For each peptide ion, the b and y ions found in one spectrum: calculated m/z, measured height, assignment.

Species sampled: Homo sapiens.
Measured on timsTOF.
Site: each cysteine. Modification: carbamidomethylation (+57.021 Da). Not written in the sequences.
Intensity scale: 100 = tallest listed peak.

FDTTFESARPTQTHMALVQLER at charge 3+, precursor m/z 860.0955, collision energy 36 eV
```
545.304  26 <y4>
548.800  50 <y9++>
599.324  71 <y10++>
627.293  100 <b11++>
644.373  33 <y5>
741.309  28 <b6>
762.404  55 <y13++>
828.494  31 <y7>
875.896  43 <b15++>
959.534  41 <y8>
1381.638  38 <b12>
```

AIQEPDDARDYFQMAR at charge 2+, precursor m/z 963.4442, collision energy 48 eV
```
313.187  100 <b3>
377.197  60 <y3>
652.324  21 <y5>
815.387  64 <y6>
930.414  53 <y7>
1274.565  59 <b11>
```

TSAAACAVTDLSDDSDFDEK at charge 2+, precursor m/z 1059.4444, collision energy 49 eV
```
260.124  26 <b3>
276.155  44 <y2>
402.198  48 <b5>
538.251  62 <y4>
633.266  53 <b7>
732.334  53 <b8>
833.382  29 <b9>
855.337  33 <y7>
948.409  15 <b10>
970.364  39 <y8>
1057.396  79 <y9>
1061.493  100 <b11>
1148.525  36 <b12>
1170.480  57 <y10>
1285.507  40 <y11>
1386.554  32 <y12>
1485.623  44 <y13>
1556.660  17 <y14>
```

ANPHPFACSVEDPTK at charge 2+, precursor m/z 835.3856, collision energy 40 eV
```
345.213  75 <y3>
420.199  98 <b4>
589.283  52 <y5>
664.320  100 <b6>
735.357  67 <b7>
775.383  40 <y7>
1006.451  37 <y9>
1250.572  30 <y11>
1325.558  64 <b12>
1523.658  50 <b14>
```

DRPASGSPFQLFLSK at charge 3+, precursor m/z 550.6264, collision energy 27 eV
```
336.159  67 <b7++>
384.685  37 <b8++>
440.225  34 <b4>
490.284  52 <y8++>
494.297  46 <y4>
522.249  40 <b10++>
527.257  30 <b5>
533.800  44 <y9++>
584.279  88 <b6>
607.381  39 <y5>
652.325  42 <b12++>
671.311  100 <b7>
735.440  41 <y6>
882.508  14 <y7>
979.561  18 <y8>
1043.490  5 <b10>
1123.615  35 <y10>
1210.647  37 <y11>
```

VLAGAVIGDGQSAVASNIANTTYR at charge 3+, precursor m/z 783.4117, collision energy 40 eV
```
338.182  25 <y2>
412.255  58 <b5>
439.230  67 <y3>
511.324  41 <b6>
520.262  44 <y9++>
540.278  44 <y4>
624.408  100 <b7>
654.321  67 <y5>
681.429  44 <b8>
725.358  56 <y6>
796.456  17 <b9>
838.442  38 <y7>
853.478  41 <b10>
952.485  32 <y8>
1039.517  32 <y9>
1110.554  38 <y10>
1139.605  7 <b13>
1209.622  13 <y11>
1238.674  36 <b14>
1280.659  38 <y12>
```

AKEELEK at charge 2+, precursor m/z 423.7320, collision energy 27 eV
```
276.155  70 <y2>
389.239  88 <y3>
458.225  95 <b4>
518.282  84 <y4>
571.309  56 <b5>
647.325  100 <y5>
700.351  76 <b6>
775.420  78 <y6>
```

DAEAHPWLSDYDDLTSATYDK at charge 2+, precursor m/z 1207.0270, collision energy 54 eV
```
524.210  87 <b5>
526.251  87 <y4>
785.368  100 <y7>
920.426  69 <b8>
1285.548  69 <b11>
```

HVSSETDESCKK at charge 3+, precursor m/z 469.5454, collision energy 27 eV
```
540.241  100 <b5>
635.285  33 <y11++>
651.313  86 <y5>
766.340  67 <y6>
867.388  38 <y7>
```